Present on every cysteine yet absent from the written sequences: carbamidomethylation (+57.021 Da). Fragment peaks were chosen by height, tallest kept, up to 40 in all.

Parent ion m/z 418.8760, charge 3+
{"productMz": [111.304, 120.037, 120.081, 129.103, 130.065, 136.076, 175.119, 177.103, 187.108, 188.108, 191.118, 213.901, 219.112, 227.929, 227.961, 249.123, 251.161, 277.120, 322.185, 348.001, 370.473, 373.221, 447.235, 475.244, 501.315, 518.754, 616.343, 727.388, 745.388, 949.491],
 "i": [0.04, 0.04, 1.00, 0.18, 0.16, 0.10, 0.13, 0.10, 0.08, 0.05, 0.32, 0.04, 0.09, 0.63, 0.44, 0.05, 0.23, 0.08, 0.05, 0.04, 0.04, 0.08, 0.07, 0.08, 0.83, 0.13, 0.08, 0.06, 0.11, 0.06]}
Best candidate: AFSGFEDPRTK
Match confidence: 0.99
Monoisotopic mass: 1253.6041 Da; Explained intensity: 60%; Bond coverage: 5 of 10; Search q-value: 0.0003
Peak annotations:
120.081: imm. F
129.103: y1-H2O
191.118: a2
219.112: b2
249.123: int(FE-CO)
251.161: y4 2+
277.120: int(FE)
475.244: y8 2+
501.315: y4
518.754: y9 2+
616.343: y5
745.388: y6
949.491: y8

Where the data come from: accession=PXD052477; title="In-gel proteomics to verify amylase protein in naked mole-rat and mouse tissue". The study's record names Mus musculus and Heterocephalus glaber. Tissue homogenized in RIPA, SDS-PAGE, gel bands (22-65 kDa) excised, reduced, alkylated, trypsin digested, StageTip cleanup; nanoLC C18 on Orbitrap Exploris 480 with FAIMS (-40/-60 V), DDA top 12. Experimental condition: extract: in-gel tryptic digest. The enzyme used for digestion was trypsin. The instrument in this experiment was Orbitrap Exploris 480; ions were fragmented by HCD.